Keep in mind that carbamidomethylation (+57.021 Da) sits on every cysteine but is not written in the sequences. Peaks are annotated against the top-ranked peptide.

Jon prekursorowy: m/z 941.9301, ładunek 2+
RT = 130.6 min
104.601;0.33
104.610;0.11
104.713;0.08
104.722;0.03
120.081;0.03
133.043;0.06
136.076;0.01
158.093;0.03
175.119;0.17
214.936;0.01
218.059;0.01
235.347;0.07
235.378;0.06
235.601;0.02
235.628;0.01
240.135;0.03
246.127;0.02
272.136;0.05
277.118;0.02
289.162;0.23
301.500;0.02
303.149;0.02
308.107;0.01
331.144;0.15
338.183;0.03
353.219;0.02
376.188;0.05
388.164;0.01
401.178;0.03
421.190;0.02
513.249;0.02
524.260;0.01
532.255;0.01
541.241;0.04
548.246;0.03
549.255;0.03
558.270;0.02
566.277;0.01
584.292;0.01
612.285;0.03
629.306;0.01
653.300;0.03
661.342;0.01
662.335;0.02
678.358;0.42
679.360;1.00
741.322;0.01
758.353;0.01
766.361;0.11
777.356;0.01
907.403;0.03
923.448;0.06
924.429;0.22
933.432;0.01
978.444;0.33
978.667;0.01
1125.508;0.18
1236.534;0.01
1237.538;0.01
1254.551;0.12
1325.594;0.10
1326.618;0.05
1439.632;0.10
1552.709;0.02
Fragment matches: immonium F at 120.08, immonium C(cam) at 133.04, immonium Y at 136.08, y1-NH3 at 158.09, y1 at 175.12, a3 at 303.15, b3 at 331.14, y2 at 338.18, internal CLN at 388.16, y4 at 532.26, b5-NH3 at 541.24, b5 at 558.27, b6-NH3 at 612.29, b6 at 629.31, b7-NH3 at 741.32, b7 at 758.35, y6 at 766.36, prec-NH3 2+ at 933.43, y8 at 978.44, y9 at 1125.51, y10-H2O at 1236.53, y10-NH3 at 1237.54, y10 at 1254.55, y11 at 1325.59, y12 at 1439.63, y13 at 1552.71
Top candidate: LGCLNAEFPDSFGHYR
Conf.: 99%
Mods: only the fixed ones; Chemical formula: C84H119N23O25S; Precursor error: -0.6 ppm; Explained intensity: 34%; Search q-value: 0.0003; Protein: Alpha-1,6-mannosyl-glycoprotein 2-beta-N-acetylglucosaminyltransferase (MGAT2, A0A8V0ZJD2); Position in protein: 135-150; Taxon: Gallus gallus

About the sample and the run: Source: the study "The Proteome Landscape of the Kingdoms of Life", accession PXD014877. Recorded for this sample: organism: Gallus gallus; fraction: high-pH fraction 7. Digested with trypsin. How were the spectra acquired? On Q Exactive, using HCD.